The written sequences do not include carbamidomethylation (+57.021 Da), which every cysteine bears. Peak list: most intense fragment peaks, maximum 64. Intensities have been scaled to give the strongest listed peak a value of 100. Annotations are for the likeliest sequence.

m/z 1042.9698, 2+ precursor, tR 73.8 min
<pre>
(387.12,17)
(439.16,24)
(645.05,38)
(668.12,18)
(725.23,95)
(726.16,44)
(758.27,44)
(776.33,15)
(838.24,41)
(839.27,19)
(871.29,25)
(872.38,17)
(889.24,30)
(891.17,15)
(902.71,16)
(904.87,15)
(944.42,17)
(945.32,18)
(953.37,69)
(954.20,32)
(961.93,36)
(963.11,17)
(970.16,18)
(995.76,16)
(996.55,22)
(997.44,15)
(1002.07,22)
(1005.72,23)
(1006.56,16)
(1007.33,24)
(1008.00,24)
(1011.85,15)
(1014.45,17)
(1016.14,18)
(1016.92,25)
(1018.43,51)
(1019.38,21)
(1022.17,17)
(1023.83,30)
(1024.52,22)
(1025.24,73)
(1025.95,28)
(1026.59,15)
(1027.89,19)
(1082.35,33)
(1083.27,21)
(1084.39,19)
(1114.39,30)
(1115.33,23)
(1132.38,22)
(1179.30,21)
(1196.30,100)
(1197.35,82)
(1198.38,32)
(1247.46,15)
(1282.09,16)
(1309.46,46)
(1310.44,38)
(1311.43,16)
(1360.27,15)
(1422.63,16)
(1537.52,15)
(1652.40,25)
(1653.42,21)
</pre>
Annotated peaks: 439.16 (y3 +YEK) | 668.12 (y5 +ND) | 725.23 (y6 +G) | 838.24 (y7 +L) | 953.37 (y8 +D) | 1082.35 (y9 +E) | 1196.30 (y10 +N) | 1309.46 (y11 +L) | 1422.63 (y12 +L) | 1537.52 (y13 +D) | 1652.40 (y14 +D) | 904.87 (y16++ +GV) | 776.33 (b7) | 889.24 (b8 +L) | 1132.38 (b10 +NE) | 1247.46 (b11 +D) | 1179.30 (y10-NH3) | 645.05 (b6-H2O) | 758.27 (b7-H2O) | 871.29 (b8-H2O) | 1114.39 (b10-H2O) | 726.16 (y6 iso1) | 839.27 (y7 iso1) | 872.38 (b8-H2O iso1) | 954.20 (y8 iso1) | 1083.27 (y9 iso1) | 1197.35 (y10 iso1) | 1310.44 (y11 iso1) | 1653.42 (y14 iso1)
Assignment: EFGVDDLLNEDLGNDYEK
Assignment confidence: firm
Runners-up: nothing close
Modifications: none | Calculated mass: 2083.9222 Da | Error: +1.4 ppm | Cleavages seen: 12 of 17 | Measured neutral mass: 2083.925 Da

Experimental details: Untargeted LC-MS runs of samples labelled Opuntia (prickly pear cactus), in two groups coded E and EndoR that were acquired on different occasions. The peptides come from proteins digested with trypsin. Which fragmentation method? CID. Fragment m/z values are accurate only to about 0.5.